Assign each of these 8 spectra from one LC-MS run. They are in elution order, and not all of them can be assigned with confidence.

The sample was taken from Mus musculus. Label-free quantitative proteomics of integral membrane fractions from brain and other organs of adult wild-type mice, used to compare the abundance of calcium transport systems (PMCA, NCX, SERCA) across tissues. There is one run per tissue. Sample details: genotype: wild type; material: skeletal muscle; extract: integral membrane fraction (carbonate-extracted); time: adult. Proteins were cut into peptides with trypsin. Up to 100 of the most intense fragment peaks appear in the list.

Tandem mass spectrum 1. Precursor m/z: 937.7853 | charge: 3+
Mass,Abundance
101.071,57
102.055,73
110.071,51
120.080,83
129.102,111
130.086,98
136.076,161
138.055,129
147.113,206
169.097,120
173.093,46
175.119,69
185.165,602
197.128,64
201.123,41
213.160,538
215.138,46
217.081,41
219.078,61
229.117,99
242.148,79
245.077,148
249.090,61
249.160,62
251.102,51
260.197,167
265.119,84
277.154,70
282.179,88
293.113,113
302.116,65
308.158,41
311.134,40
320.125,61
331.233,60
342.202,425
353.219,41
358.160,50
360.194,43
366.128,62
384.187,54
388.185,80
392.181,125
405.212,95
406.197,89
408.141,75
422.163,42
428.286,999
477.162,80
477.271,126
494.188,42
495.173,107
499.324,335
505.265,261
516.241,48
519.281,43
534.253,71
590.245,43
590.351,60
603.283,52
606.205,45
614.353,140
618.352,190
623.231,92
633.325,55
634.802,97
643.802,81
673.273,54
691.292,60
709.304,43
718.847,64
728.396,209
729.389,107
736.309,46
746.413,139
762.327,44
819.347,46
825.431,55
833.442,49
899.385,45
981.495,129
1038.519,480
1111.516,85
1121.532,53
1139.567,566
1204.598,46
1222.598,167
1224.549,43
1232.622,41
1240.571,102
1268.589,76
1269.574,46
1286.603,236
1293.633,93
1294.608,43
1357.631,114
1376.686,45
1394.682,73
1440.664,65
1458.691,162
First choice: IVEYLQSYDEITAM(ox)TGD(-h2o)GVNDAPALK
Confidence: 0.85
Lower-ranked matches: none of these 0.15
Mods: oxidation on M14 and dehydration on D17
Calculated mass: 2810.3320 Da
Cleavages seen: 21 of 25
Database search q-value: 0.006
Taxon: Mus musculus
Precursor neutral mass: 2810.334 Da
Matched peaks: 101.07 is immonium Q, 102.06 is immonium E, 129.10 is y1-H2O, 130.09 is y1-NH3, 136.08 is immonium Y, 147.11 is y1, 169.10 is AP internal, 173.09 is TA internal, 185.17 is a2, 197.13 is IT-H2O internal, 201.12 is VE-CO internal, 213.16 is b2, 215.14 is IT internal, 217.08 is DE-CO internal, 219.08 is AM(ox) internal, 229.12 is VE internal, 242.15 is LQ internal, 245.08 is DE internal, 249.09 is M(ox)T internal, 249.16 is YL-CO internal, 251.10 is SY internal, 260.20 is y2, 265.12 is EY-CO internal, 277.15 is YL internal, 282.18 is PAL internal, 293.11 is EY internal, 302.12 is TAM(ox)-H2O internal, 311.13 is GD(-h2o)GV internal, 320.13 is TAM(ox) internal, 331.23 is y3, 342.20 is b3, 353.22 is APAL internal, 358.16 is DEI internal, 366.13 is SYD internal, 388.19 is EYL-H2O internal, 392.18 is VEY internal, 405.21 is YLQ internal, 406.20 is EYL internal, 408.14 is YDE internal, 428.29 is y4, 477.27 is a4, 494.19 is QSYD internal, 495.17 is SYDE internal, 499.32 is y5, 505.27 is b4, 534.25 is EYLQ internal, 590.35 is a5, 614.35 is y6, 618.35 is b5, 634.80 is y13-H2O(2+), 643.80 is y13(2+), 728.40 is y7, 729.39 is b6-NH3, 746.41 is b6, 833.44 is b7, 981.50 is y10, 1038.52 is y11, 1111.52 is b9, 1139.57 is y12, 1222.60 is y13-CH4SO, 1240.57 is b10, 1268.59 is y13-H2O, 1269.57 is y13-NH3, 1286.60 is y13, 1357.63 is y14, 1394.68 is y15-CH4SO, 1440.66 is y15-H2O, 1458.69 is y15

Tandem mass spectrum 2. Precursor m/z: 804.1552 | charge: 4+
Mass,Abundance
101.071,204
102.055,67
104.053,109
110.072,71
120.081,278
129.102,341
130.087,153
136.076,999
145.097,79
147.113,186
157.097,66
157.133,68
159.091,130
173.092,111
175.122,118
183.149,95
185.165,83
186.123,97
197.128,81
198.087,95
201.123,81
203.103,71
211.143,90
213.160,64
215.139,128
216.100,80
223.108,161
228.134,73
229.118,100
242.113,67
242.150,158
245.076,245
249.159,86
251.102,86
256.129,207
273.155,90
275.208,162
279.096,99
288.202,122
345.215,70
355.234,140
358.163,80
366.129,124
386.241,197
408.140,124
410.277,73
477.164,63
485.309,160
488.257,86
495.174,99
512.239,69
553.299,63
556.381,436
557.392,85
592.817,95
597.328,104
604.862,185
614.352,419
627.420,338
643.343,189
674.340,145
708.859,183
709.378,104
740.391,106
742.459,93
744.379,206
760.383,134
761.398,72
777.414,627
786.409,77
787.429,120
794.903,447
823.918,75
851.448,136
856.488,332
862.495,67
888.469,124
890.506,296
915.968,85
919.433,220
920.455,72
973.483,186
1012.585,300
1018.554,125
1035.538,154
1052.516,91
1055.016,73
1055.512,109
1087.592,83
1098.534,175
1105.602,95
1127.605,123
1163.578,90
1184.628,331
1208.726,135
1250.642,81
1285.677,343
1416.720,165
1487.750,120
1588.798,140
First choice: SK(cam)IVEYLQSYDEITAMTGDGVNDAPALKK
Confidence: 0.50
Lower-ranked matches: (cam)-SKIVEYLQSYDEITAMTGDGVNDAPALKK 0.25; none of these 0.25
The doubt is over which residue is modified.
Precursor neutral mass: 3212.592 Da
Matched peaks for the leading candidate: 101.07 is immonium Q, 102.06 is immonium E, 104.05 is immonium M, 129.10 is y1-H2O, 130.09 is y1-NH3, 136.08 is immonium Y, 145.10 is TA-CO internal, 147.11 is y1, 157.10 is GV internal, 173.09 is TA internal, 185.17 is IV-CO internal, 197.13 is IT-H2O internal, 198.09 is QS-H2O internal, 201.12 is VE-CO internal, 213.16 is IV internal, 215.14 is IT internal, 216.10 is QS internal, 223.11 is SY-CO internal, 229.12 is VE internal, 242.15 is LQ internal, 245.08 is DE internal, 251.10 is SY internal, 256.13 is b2-NH3, 273.16 is b2, 275.21 is y2, 279.10 is YD internal, 358.16 is DEI internal, 366.13 is SYD internal, 386.24 is b3, 408.14 is YDE internal, 410.28 is PALK internal, 485.31 is b4, 495.17 is SYDE internal, 553.30 is b9(2+), 556.38 is y5, 592.82 is y12(2+), 597.33 is b5-NH3, 614.35 is b5, 627.42 is y6, 643.34 is y13(2+), 708.86 is y14(2+), 744.38 is y15(2+), 760.38 is b6-NH3, 777.41 is b6, 794.90 is y16(2+), 851.45 is y17(2+), 856.49 is y8, 890.51 is b7, 915.97 is y18(2+), 973.48 is y19(2+), 1012.59 is y10, 1018.55 is b8, 1055.02 is y20(2+), 1055.51 is y20(2+) iso1, 1087.59 is b9-H2O, 1098.53 is y21(2+), 1105.60 is b9, 1127.61 is y11, 1184.63 is y12, 1250.64 is b10-H2O, 1285.68 is y13, 1416.72 is y14, 1487.75 is y15, 1588.80 is y16

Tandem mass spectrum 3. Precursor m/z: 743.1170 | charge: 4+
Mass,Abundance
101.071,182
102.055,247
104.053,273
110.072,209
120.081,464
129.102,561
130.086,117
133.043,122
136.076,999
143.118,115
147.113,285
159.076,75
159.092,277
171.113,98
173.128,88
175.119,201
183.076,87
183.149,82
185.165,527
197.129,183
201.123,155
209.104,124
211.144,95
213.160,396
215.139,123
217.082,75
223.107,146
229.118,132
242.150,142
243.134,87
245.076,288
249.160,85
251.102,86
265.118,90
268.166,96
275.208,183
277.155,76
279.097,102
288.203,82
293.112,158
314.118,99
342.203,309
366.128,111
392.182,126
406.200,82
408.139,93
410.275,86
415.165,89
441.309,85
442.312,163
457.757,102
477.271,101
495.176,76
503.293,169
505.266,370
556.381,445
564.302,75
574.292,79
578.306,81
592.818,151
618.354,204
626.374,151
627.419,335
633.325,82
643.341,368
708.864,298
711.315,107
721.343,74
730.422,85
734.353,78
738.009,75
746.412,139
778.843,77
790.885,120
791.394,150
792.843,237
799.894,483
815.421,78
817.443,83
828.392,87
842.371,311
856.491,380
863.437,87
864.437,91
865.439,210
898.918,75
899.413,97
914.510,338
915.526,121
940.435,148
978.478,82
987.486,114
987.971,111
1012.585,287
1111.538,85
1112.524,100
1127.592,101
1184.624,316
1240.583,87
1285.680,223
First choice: IVEYLQSYDEIT(fo)AMTGDGVNDAPALKK
Confidence: 0.85
Lower-ranked matches: none of these 0.15
Mods: formylation on T12
Calculated mass: 2968.4376 Da
Cleavages seen: 18 of 26
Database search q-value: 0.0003
Taxon: Mus musculus
Precursor neutral mass: 2968.439 Da
Matched peaks: 101.07 is immonium Q, 102.06 is immonium E, 104.05 is immonium M, 129.10 is y1-H2O, 130.09 is y1-NH3, 136.08 is immonium Y, 147.11 is y1, 159.08 is TG internal, 185.17 is a2, 201.12 is VE-CO internal, 213.16 is b2, 215.14 is EI-CO internal, 217.08 is DE-CO internal, 223.11 is SY-CO internal, 229.12 is VE internal, 242.15 is LQ internal, 243.13 is EI internal, 245.08 is DE internal, 249.16 is YL-CO internal, 251.10 is SY internal, 265.12 is EY-CO internal, 275.21 is y2, 277.16 is YL internal, 279.10 is YD internal, 293.11 is EY internal, 342.20 is b3, 366.13 is SYD internal, 392.18 is VEY internal, 406.20 is EYL internal, 408.14 is YDE internal, 410.28 is PALK internal, 477.27 is a4, 495.18 is SYDE internal, 505.27 is b4, 556.38 is y5, 564.30 is y11(2+), 592.82 is y12(2+), 618.35 is b5, 627.42 is y6, 643.34 is y13(2+), 708.86 is y14(2+), 746.41 is b6, 799.89 is y16-H2O(2+), 815.42 is b7-H2O, 856.49 is y8, 865.44 is y17(2+), 978.48 is b8-H2O, 987.49 is y19(2+), 1012.59 is y10, 1111.54 is b9, 1112.52 is y21(2+), 1127.59 is y11, 1184.62 is y12, 1240.58 is b10, 1285.68 is y13

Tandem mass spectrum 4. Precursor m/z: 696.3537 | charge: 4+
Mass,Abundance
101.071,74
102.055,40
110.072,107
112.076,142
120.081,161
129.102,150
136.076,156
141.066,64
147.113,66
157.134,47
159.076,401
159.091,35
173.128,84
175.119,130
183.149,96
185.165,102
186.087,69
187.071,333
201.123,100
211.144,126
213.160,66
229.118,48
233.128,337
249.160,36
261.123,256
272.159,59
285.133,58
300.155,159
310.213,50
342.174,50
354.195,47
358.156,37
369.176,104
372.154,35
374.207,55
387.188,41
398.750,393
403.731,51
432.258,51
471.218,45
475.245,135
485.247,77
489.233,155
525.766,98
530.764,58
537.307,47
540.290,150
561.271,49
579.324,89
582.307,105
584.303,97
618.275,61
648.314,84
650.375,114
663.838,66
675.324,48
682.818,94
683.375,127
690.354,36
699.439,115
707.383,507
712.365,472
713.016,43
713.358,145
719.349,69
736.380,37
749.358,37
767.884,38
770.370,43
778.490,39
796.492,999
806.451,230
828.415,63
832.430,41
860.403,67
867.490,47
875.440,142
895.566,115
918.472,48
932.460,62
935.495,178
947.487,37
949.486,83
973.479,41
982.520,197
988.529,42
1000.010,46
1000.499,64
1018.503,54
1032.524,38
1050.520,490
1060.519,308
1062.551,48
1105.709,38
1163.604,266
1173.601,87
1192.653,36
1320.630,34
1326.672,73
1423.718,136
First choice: DAISIFHYAK(fo)GQPYIDEVGAFKER
Confidence: 0.90
Mods: formylation on K10
Calculated mass: 2781.3762 Da
Cleavages seen: 16 of 23
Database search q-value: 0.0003
Taxon: Mus musculus
Precursor neutral mass: 2781.386 Da
Matched peaks: 101.07 is immonium Q, 102.06 is immonium E, 110.07 is immonium H, 120.08 is immonium F, 136.08 is immonium Y, 159.08 is a2, 173.13 is IS-CO internal, 175.12 is y1, 186.09 is GQ internal, 187.07 is b2, 201.12 is IS internal, 229.12 is ID internal, 233.13 is PY-CO internal, 261.12 is PY internal, 272.16 is a3, 285.13 is FH internal, 300.16 is b3, 342.17 is K(fo)GQ internal, 354.20 is y6(2+), 369.18 is b4-H2O, 374.21 is PYI internal, 387.19 is b4, 403.73 is y7(2+), 432.26 is y3, 475.25 is y12(3+), 485.25 is SIFH internal, 489.23 is PYID internal, 525.77 is y9(2+), 579.32 is y4, 582.31 is y10(2+), 618.28 is PYIDE internal, 663.84 is y11(2+), 690.35 is y6-NH3, 707.38 is y6, 712.37 is y12(2+), 767.88 is y13-NH3(2+), 806.45 is y7, 828.42 is y21(3+), 918.47 is y16(2+), 935.50 is y8, 1000.01 is y17(2+), 1000.50 is b9-H2O, 1018.50 is b9, 1032.52 is y9-H2O, 1050.52 is y9, 1163.60 is y10, 1326.67 is y11, 1423.72 is y12

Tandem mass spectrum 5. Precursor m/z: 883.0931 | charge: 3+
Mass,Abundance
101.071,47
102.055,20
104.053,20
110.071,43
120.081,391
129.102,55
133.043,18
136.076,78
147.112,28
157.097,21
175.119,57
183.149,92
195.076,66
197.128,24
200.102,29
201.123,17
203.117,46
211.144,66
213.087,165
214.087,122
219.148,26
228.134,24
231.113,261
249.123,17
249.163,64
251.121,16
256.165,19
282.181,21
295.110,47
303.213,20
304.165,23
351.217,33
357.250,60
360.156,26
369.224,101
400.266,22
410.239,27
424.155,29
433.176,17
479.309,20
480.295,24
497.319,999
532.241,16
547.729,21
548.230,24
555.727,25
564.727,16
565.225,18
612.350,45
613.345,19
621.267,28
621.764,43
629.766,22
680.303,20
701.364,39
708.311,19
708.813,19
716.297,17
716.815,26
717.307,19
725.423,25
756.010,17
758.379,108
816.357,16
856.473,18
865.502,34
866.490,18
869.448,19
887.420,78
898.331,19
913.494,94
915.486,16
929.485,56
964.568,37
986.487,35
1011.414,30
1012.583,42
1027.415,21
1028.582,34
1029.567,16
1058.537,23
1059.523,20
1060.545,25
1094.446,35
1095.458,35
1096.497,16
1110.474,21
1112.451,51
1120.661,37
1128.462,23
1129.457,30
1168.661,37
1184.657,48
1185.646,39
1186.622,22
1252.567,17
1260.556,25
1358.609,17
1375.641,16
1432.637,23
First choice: FM(ox)EYEM(cam)DLTFVGVVGMLDPPRK
Confidence: 0.30
Lower-ranked matches: FM(ox)EYE(cam)MDLTFVGVVGMLDPPRK 0.20; FM(ox)EYEMD(cam)LTFVGVVGMLDPPRK 0.15; none of these 0.35
The doubt is over which residue is modified.
Precursor neutral mass: 2646.257 Da
Matched peaks for the leading candidate: 102.06 is immonium E, 104.05 is immonium M, 120.08 is immonium F, 129.10 is y1-H2O, 136.08 is immonium Y, 147.11 is y1, 231.11 is b2-CH4SO, 249.16 is y4(2+), 256.17 is VGV internal, 295.11 is b2, 303.21 is y2, 304.17 is FVG internal, 360.16 is b3-CH4SO, 400.27 is y3, 424.16 is b3, 479.31 is y4-H2O, 480.30 is y4-NH3, 497.32 is y4, 612.35 is y5, 725.42 is y6, 856.47 is y7, 913.49 is y8, 1168.66 is y11

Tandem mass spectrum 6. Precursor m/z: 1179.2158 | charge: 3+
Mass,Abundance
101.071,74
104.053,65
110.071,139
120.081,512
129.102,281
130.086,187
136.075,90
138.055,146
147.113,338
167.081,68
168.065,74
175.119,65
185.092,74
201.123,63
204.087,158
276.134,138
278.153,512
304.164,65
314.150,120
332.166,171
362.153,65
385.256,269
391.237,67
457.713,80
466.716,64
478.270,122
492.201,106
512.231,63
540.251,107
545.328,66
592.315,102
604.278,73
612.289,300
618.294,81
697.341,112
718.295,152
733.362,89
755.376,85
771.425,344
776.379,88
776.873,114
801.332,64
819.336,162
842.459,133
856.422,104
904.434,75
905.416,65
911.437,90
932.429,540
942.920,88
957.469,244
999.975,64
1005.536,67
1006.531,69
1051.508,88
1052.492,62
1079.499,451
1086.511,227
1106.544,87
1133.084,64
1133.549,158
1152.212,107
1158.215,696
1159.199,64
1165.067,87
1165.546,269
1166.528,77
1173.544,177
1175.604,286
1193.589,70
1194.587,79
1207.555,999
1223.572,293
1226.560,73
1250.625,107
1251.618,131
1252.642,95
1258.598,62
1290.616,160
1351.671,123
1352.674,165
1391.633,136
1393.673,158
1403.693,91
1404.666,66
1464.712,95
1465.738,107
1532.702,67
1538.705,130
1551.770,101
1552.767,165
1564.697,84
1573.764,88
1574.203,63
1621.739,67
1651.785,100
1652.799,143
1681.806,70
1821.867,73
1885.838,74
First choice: (fo)-FRC(cam)PETLFQPSFIGM(ox)ESAGIHETTYNSIMK
Confidence: 0.85
Lower-ranked matches: none of these 0.15
Mods: formylation on the N-terminus, carbamidomethylation on C3 and oxidation on M15
Calculated mass: 3534.6258 Da
Cleavages seen: 23 of 29
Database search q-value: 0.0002
Precursor neutral mass: 3534.626 Da
Matched peaks: 101.07 is immonium Q, 104.05 is immonium M, 110.07 is immonium H, 120.08 is immonium F, 129.10 is y1-H2O, 130.09 is y1-NH3, 136.08 is immonium Y, 147.11 is y1, 167.08 is PS-H2O internal, 185.09 is PS internal, 201.12 is SI internal, 276.13 is FQ internal, 278.15 is y2, 332.17 is b2, 391.24 is y3, 457.71 is b7-H2O(2+), 466.72 is b7(2+), 478.27 is y4, 492.20 is b3, 540.25 is b8(2+), 592.32 is y5, 604.28 is b9(2+), 612.29 is y10(2+), 697.34 is y12(2+), 718.30 is b5, 755.38 is y6, 776.38 is y14(2+), 801.33 is b6-H2O, 819.34 is b6, 856.42 is y7, 904.43 is a7, 905.42 is y16-H2O(2+), 932.43 is b7, 942.92 is y17(2+), 957.47 is y8, 1051.51 is a8, 1079.50 is b8, 1086.51 is y9, 1173.54 is parent-NH3(3+), 1207.56 is b9, 1223.57 is y10, 1391.63 is b11, 1393.67 is y12, 1464.71 is y13, 1538.71 is b12, 1564.70 is b27-NH3(2+), 1651.79 is b13, 1652.80 is b13 iso1

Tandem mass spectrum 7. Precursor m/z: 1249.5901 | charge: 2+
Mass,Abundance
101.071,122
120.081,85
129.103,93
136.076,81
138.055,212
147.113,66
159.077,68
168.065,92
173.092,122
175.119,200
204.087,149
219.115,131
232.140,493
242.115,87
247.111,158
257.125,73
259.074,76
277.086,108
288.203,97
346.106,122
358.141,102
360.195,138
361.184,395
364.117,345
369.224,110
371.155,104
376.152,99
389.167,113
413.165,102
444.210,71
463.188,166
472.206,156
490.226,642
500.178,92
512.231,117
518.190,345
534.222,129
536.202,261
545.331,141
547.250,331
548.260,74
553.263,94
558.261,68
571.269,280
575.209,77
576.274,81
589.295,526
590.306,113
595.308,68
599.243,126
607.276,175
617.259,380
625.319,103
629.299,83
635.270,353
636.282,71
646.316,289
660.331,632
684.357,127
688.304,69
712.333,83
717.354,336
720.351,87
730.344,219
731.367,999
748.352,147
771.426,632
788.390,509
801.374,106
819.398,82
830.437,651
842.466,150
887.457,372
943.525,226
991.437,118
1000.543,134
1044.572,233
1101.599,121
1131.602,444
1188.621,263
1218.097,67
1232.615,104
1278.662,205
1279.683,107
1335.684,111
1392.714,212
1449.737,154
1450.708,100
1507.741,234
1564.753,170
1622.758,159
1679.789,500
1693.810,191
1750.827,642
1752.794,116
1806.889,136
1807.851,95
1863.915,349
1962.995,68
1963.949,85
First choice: TASEM(ox)VLAD(cam)DNFSTIVAAVEEGR
Confidence: 0.70
Lower-ranked matches: TASEM(ox)VLADD(cam)NFSTIVAAVEEGR 0.05; none of these 0.25
The doubt is over which residue is modified.
Precursor neutral mass: 2497.166 Da
Matched peaks for the leading candidate: 120.08 is immonium F, 159.08 is AS internal, 173.09 is b2, 175.12 is y1, 219.12 is M(ox)V-CO internal, 232.14 is y2, 242.12 is b3-H2O, 247.11 is M(ox)V internal, 259.07 is EM(ox)-H2O internal, 277.09 is EM(ox) internal, 346.11 is SEM(ox)-H2O internal, 358.14 is EM(ox)V-H2O internal, 360.20 is M(ox)VL internal, 361.18 is y3, 364.12 is SEM(ox) internal, 371.16 is b4-H2O, 376.15 is EM(ox)V internal, 389.17 is b4, 463.19 is SEM(ox)V internal, 472.21 is b5-CH4SO, 490.23 is y4, 518.19 is b5-H2O, 536.20 is b5, 571.27 is b6-CH4SO, 589.30 is y5, 607.28 is a6, 617.26 is b6-H2O, 635.27 is b6, 660.33 is y6, 684.36 is b7-CH4SO, 730.34 is b7-H2O, 731.37 is y7, 748.35 is b7, 819.40 is b8, 830.44 is y8, 943.53 is y9, 991.44 is b9, 1044.57 is y10, 1131.60 is y11, 1278.66 is y12, 1392.71 is y13, 1507.74 is y14, 1679.79 is y15, 1750.83 is y16, 1863.92 is y17, 1963.00 is y18

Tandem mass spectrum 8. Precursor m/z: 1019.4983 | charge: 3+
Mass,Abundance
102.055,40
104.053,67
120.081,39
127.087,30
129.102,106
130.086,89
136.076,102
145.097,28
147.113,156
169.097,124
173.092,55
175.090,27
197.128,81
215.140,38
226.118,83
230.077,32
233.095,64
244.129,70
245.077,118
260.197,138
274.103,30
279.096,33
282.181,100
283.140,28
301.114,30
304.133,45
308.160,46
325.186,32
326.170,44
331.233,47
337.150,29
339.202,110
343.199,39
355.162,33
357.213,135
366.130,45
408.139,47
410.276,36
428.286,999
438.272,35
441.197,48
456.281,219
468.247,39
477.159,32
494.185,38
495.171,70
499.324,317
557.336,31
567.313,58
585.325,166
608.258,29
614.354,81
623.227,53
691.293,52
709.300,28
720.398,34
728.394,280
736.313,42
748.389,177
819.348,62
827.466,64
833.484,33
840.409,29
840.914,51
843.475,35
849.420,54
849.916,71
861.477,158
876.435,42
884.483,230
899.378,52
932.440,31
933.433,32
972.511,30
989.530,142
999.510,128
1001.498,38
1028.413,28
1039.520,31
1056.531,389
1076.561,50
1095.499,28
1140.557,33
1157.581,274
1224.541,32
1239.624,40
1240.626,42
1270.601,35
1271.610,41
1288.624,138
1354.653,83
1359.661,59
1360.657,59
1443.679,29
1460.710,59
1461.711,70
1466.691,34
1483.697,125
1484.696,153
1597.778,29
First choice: (fo)-SKIVEYLQSYDEITAMTGDGVNDAPALK
Confidence: 0.75
Lower-ranked matches: SK(fo)IVEYLQSYDEITAMTGDGVNDAPALK 0.10; S(fo)KIVEYLQSYDEITAMTGDGVNDAPALK 0.05
The doubt is over which residue is modified.
Taxon: Mus musculus
Precursor neutral mass: 3055.473 Da
Matched peaks for the leading candidate: 102.06 is immonium E, 104.05 is immonium M, 129.10 is y1-H2O, 130.09 is y1-NH3, 136.08 is immonium Y, 145.10 is TA-CO internal, 147.11 is y1, 169.10 is AP internal, 173.09 is TA internal, 197.13 is IT-H2O internal, 215.14 is IT internal, 226.12 is b2-H2O, 230.08 is ND internal, 233.10 is MT internal, 244.13 is b2, 245.08 is DE internal, 260.20 is y2, 274.10 is TGD internal, 279.10 is YD internal, 282.18 is PAL internal, 301.11 is NDA internal, 304.13 is TAM internal, 331.23 is y3, 339.20 is b3-H2O, 355.16 is DAPA internal, 357.21 is b3, 366.13 is SYD internal, 408.14 is YDE internal, 410.28 is y4-H2O, 428.29 is y4, 438.27 is b4-H2O, 456.28 is b4, 494.19 is QSYD internal, 495.17 is SYDE internal, 499.32 is y5, 567.31 is b5-H2O, 585.33 is b5, 614.35 is y6, 728.39 is y7, 748.39 is b6, 827.47 is y8, 840.41 is b14-H2O(2+), 840.91 is b14-H2O(2+) iso1, 849.42 is b14(2+), 849.92 is b14(2+) iso1, 861.48 is b7, 884.48 is y9, 972.51 is b8-NH3, 989.53 is b8, 999.51 is y10, 1056.53 is y11, 1076.56 is b9, 1140.56 is y12-NH3, 1157.58 is y12, 1239.62 is b10, 1240.63 is b10 iso1, 1270.60 is y13-H2O, 1271.61 is y13-H2O iso1, 1288.62 is y13, 1354.65 is b11, 1359.66 is y14, 1360.66 is y14 iso1, 1443.68 is y15-NH3, 1460.71 is y15, 1461.71 is y15 iso1, 1483.70 is b12, 1484.70 is b12 iso1